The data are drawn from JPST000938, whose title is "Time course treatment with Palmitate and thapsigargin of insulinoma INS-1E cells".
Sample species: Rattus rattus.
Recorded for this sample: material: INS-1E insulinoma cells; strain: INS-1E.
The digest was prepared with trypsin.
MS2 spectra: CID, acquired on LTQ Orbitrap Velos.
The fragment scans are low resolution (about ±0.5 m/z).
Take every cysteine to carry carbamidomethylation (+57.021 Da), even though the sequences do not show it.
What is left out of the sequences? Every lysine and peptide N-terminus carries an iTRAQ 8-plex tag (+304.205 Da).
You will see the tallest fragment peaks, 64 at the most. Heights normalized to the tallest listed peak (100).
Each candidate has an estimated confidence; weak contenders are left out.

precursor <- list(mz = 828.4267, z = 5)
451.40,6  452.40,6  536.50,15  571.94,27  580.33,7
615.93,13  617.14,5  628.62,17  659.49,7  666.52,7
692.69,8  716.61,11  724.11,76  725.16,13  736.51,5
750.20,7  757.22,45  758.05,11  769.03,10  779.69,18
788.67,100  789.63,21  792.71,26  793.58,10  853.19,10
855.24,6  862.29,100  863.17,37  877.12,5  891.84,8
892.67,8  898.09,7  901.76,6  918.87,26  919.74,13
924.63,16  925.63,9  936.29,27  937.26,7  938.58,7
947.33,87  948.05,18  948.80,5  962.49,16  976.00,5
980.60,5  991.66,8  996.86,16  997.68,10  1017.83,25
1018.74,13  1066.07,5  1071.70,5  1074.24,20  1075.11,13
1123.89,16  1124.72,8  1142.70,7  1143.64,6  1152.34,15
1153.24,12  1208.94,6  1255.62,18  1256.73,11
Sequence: FQSSAVM[+15.9949]ALQEASEAYLVGLFEDTNLCAIHAK
Estimated probability: 99%
Competing matches: -
PTMs: oxidation on M7
Elemental formula: C169[13C]14H289N45[15N]2O57S2
Precursor mass error: -1.0 ppm
Share of listed intensity explained: 52%
Bonds covered: 16 of 31
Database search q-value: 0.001
From protein: Histone H3 (H3c13, A6KLN8)
Position in protein: 85-116
Precursor neutral mass: 4137.097 Da
Stretches of unproven order: S3-V6, Q10-L17, N25-I29, H30-A31
Ions assigned: {"451.40": "y1", "452.40": "b1", "580.33": "b2", "615.93": "y8++", "659.49": "y3", "666.52": "y9++", "724.11": "y10++", "736.51": "b4-H2O", "757.22": "y17+++ or b11++", "788.67": "y11++", "862.29": "y12++", "924.63": "b6", "925.63": "b6 isotope", "947.33": "y14++", "1071.70": "b7", "1074.24": "b17++", "1123.89": "b18++", "1142.70": "b8", "1143.64": "b8 isotope", "1152.34": "b19++", "1255.62": "b9", "1256.73": "b9 isotope"}